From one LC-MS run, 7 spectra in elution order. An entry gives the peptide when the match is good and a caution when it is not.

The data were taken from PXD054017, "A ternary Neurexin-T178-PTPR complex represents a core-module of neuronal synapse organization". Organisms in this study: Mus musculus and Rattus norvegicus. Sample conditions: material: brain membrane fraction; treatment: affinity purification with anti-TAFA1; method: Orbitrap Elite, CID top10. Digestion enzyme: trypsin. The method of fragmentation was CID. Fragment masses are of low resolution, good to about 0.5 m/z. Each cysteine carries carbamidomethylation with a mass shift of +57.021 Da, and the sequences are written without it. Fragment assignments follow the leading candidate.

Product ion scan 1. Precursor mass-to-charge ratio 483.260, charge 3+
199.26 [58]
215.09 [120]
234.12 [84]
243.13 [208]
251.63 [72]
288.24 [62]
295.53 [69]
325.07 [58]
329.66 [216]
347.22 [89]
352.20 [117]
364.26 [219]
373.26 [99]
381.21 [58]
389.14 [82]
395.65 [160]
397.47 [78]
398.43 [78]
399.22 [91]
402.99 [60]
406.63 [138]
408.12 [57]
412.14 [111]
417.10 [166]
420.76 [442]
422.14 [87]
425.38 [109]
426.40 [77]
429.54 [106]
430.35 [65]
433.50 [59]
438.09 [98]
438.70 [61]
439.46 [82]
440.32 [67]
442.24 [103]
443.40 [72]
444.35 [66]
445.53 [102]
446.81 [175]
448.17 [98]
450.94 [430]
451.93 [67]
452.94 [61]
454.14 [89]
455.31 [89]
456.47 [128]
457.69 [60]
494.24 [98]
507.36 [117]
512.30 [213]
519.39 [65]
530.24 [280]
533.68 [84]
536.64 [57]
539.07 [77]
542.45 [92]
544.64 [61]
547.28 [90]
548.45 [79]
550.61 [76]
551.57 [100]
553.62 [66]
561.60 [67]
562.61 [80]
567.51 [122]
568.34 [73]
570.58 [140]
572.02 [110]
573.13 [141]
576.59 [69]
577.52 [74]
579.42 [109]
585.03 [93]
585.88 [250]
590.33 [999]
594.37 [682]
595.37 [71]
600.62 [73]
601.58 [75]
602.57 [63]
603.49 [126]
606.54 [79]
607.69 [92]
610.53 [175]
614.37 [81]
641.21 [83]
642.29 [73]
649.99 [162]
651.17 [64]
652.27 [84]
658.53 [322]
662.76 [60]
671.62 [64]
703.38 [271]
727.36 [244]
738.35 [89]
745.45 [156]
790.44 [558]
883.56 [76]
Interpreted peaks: 234.12 y_2+ +SK, 347.22 y_3+ +L, 590.33 y_5+ +QD, 703.38 y_6+ +L, 352.20 y_6++, 790.44 y_7+ +S, 395.65 y_7++, 603.49 y_11++, 243.13 b_2+ +IE, 530.24 b_5+ +SSI, 329.66 b_6++ +Q, 745.45 b_7+ +S, 373.26 b_7++, 450.94 y_8-H2O++, 594.37 y_11-H2O++, 399.22 b_4-H2O+, 512.30 b_5-H2O+, 727.36 b_7-H2O+, 420.76 b_8-H2O++
Best match: IESSIQSLQDLSK, probability 99%

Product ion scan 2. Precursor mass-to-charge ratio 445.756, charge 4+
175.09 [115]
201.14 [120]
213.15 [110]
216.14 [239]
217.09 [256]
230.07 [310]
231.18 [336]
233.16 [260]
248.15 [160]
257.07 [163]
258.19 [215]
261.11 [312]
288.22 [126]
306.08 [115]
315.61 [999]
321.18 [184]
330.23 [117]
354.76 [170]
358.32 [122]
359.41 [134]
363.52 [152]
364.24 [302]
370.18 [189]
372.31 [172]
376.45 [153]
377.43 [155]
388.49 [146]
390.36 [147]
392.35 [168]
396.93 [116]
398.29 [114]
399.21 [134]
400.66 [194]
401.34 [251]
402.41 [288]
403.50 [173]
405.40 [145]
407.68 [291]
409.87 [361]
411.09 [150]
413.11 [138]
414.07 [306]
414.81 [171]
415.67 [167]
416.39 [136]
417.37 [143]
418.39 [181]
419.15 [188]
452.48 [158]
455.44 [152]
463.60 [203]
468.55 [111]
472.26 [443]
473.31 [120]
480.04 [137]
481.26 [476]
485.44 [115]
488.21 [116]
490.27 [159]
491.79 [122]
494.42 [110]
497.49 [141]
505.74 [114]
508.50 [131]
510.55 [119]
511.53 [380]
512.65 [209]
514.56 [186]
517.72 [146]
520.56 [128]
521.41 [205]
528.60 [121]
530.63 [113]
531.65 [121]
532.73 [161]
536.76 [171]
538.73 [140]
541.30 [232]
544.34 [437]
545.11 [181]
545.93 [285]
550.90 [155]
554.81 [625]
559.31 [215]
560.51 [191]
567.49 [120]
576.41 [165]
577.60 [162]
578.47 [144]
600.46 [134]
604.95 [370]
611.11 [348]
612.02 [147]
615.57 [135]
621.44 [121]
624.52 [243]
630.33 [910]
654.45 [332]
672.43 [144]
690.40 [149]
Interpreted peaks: 175.09 y_1+ +R, 288.22 y_2+ +I, 401.34 y_3+ +I, 559.31 y_5+ +GT, 672.43 y_6+ +L, 630.33 y_11++, 261.11 b_5++, 481.26 b_9++, 554.81 b_10++ +F
Best match: RGHVAPQNTFLGTIIR, probability 98%

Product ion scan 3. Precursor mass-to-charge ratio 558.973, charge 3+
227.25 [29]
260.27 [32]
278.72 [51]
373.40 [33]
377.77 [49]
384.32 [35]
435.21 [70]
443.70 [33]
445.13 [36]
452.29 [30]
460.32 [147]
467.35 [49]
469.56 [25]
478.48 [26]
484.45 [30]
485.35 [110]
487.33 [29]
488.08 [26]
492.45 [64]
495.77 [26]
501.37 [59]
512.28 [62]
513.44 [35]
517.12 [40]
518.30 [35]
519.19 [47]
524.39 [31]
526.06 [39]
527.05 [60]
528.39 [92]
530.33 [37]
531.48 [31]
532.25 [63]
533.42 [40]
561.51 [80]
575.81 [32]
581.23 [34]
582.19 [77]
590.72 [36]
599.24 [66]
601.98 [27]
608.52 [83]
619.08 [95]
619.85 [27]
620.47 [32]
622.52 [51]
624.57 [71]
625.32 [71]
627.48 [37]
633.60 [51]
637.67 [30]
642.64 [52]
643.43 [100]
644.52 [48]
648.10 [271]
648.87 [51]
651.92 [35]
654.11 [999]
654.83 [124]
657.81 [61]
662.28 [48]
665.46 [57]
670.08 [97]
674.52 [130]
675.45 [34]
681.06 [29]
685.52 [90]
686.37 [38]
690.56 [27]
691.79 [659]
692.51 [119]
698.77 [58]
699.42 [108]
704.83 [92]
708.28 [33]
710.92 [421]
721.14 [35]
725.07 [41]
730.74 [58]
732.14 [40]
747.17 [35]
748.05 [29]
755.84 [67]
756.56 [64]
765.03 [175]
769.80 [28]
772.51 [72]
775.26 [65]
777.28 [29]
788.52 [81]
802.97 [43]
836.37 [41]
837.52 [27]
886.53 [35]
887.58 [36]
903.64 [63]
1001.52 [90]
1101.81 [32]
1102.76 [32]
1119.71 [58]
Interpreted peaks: 260.27 y_2+ +LK, 373.40 y_3+ +L, 460.32 y_4+ +S, 561.51 y_5+ +T, 674.52 y_6+ +L, 788.52 y_7+ +N, 903.64 y_8+ +D, 452.29 y_8++, 1119.71 y_10+ +SE, 384.32 b_3+ +RLN, 485.35 b_4+ +T, 643.43 b_6+ +AS, 772.51 b_7+ +E, 887.58 b_8+ +D, 1001.52 b_9+ +N, 608.52 b_11++ +LT, 765.03 b_14++ +SLL, 467.35 b_4-H2O+, 699.42 b_13-H2O++, 528.39 a_5+, 644.52 b_6+ 13C, 675.45 y_6+ 13C
Best match: RLNTASEDNLTSLLK, probability 99%

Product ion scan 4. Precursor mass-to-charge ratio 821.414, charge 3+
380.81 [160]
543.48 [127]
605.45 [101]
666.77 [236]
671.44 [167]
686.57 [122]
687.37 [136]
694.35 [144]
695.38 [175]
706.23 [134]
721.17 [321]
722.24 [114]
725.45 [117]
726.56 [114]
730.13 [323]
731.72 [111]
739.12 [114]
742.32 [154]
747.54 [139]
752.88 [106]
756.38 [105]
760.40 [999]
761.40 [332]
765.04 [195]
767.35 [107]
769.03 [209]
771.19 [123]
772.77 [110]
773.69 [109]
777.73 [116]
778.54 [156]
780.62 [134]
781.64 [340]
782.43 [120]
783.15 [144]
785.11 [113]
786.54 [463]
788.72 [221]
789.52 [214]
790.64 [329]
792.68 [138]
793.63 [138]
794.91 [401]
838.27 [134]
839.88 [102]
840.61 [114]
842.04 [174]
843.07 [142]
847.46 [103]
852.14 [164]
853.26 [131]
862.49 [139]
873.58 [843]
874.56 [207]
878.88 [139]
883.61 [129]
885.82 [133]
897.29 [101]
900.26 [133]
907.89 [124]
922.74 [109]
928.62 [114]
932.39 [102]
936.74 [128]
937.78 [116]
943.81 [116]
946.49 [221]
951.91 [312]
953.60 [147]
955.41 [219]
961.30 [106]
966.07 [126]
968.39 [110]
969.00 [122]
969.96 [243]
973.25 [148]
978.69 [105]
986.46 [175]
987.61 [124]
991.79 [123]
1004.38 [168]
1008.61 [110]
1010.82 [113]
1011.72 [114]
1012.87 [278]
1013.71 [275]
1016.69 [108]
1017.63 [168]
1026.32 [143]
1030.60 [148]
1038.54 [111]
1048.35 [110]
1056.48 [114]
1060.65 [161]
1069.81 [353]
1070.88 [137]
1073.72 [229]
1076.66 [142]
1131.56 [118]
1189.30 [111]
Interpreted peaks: 760.40 y_8+, 873.58 y_9+ +L, 671.44 b_6+, 946.49 b_8+ +QM(+15.99), 1131.56 b_10+ +AN, 695.38 b_13++ +SNG, 852.14 b_16++ +SIL, 730.13 b_14-H2O++, 786.54 b_15-H2O++, 761.40 y_8+ 13C, 874.56 y_9+ 13C
Best match: AVQLMQQM(+15.99)ANSNGSILPSALSASK, probability 60%; AVQLM(+15.99)QQMANSNGSILPSALSASK, probability 30%

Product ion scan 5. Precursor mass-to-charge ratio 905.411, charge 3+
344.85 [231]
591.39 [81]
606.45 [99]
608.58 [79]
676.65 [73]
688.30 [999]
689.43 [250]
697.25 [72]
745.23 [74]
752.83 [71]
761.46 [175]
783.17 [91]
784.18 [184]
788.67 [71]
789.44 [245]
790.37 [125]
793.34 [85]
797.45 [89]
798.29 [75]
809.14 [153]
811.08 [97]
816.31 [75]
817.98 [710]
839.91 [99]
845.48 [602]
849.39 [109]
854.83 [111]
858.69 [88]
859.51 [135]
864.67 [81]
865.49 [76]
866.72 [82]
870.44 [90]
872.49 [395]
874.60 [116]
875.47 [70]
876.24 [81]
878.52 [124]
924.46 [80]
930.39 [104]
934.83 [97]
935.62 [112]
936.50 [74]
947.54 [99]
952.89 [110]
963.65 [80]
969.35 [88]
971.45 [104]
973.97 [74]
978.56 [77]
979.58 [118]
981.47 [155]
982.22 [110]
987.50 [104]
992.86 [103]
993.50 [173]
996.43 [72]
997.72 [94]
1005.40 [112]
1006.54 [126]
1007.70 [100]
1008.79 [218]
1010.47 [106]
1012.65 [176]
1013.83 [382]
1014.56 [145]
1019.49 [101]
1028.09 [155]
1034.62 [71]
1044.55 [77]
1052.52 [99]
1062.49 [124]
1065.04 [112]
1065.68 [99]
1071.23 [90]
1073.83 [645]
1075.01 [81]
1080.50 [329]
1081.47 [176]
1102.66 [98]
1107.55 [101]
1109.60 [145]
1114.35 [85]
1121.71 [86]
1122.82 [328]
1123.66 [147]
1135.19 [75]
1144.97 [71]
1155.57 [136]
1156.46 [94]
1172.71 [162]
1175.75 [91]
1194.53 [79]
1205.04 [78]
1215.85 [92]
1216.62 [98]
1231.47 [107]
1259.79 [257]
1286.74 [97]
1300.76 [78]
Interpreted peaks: 591.39 y_5+, 688.30 y_6+ +P, 344.85 y_6++, 789.44 y_7+ +T, 993.50 y_9+ +GF, 761.46 y_14++, 817.98 y_15++ +L, 924.46 b_8+, 981.47 b_9+ +G, 1080.50 b_10+ +V, 797.45 b_15++, 963.65 b_18++ +QGF, 1013.83 b_19++ +T, 1044.55 y_20-H2O++, 793.34 b_7-H2O+, 1052.52 a_10+, 1062.49 b_10-H2O+ or b_20++, 689.43 y_6+ 13C, 790.37 y_7+ 13C, 1081.47 b_10+ 13C
Best match: SMQFDDSIGVLQANSQGFTPPGM(+15.99)DR, probability 98%

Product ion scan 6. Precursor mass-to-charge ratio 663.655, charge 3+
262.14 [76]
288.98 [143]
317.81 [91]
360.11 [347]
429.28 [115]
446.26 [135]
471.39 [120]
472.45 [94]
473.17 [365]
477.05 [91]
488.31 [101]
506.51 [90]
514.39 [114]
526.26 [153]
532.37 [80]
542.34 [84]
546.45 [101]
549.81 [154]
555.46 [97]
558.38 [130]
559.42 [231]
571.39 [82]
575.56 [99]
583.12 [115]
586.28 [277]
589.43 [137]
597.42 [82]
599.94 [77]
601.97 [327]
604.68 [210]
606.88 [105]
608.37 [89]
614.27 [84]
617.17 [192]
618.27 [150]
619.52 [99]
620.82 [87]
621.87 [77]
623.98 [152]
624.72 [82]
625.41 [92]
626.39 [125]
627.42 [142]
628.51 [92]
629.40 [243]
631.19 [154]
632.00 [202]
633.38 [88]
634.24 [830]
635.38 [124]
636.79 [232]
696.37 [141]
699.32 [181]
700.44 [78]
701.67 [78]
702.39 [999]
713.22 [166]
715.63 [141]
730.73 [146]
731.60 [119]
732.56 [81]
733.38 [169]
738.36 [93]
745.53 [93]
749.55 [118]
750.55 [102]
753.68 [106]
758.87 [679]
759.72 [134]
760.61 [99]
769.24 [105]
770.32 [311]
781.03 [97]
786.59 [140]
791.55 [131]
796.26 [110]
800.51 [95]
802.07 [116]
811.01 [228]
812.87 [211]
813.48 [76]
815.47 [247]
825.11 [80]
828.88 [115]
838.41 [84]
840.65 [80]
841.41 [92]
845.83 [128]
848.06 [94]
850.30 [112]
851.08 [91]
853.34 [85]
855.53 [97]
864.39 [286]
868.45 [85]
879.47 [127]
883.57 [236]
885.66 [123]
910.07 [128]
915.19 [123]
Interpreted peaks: 262.14 y_2+ +SR, 634.24 y_5+ +PCD, 733.38 y_6+ +V, 597.42 y_10++, 702.39 y_12++ +IP, 758.87 y_13++ +I, 815.47 y_14++ +L, 288.98 b_2+ +(+42.01)-MD, 360.11 b_3+ +A, 473.17 b_4+ +L, 586.28 b_5+ +I, 699.32 b_6+ +I, 864.39 b_15++, 635.38 y_5+ 13C, 700.44 b_6+ 13C
Best match: (+42.01)-MDALIIPVTMEVPCDSR, probability 99%

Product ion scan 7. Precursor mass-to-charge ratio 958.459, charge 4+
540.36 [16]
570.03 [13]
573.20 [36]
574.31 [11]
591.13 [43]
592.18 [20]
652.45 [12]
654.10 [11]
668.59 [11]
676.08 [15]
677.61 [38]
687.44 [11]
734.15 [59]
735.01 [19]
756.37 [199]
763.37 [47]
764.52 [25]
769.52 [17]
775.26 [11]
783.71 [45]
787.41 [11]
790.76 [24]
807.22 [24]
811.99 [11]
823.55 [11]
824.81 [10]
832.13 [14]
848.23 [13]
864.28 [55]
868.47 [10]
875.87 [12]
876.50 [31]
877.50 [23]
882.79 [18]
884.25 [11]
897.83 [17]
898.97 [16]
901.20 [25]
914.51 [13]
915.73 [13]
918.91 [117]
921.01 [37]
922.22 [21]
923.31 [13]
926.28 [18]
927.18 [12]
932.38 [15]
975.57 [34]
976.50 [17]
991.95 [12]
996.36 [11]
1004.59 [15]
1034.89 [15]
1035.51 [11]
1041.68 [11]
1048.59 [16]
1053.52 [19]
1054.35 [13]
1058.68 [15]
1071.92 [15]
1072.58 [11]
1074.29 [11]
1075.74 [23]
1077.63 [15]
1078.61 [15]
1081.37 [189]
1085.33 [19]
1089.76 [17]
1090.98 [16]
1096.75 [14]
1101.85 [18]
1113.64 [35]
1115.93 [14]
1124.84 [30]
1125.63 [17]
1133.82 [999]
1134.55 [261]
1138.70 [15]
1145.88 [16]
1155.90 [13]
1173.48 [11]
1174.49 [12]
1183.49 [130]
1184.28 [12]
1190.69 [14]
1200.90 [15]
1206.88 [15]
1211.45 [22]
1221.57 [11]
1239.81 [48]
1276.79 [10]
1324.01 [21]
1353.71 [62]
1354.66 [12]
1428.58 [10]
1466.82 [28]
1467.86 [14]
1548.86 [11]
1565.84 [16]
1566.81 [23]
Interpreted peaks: 1133.82 y_19++, 756.37 y_19+++, 1183.49 y_20++ +V, 1239.81 y_21++ +L, 918.91 y_23+++ +FE, 1353.71 b_11+, 1466.82 b_12+ +L, 1354.66 b_11+ 13C, 1467.86 b_12+ 13C
Best match: YVITNPPYEFELVPTDLIFCLM(+15.99)QFDHNAGQSR, probability 90%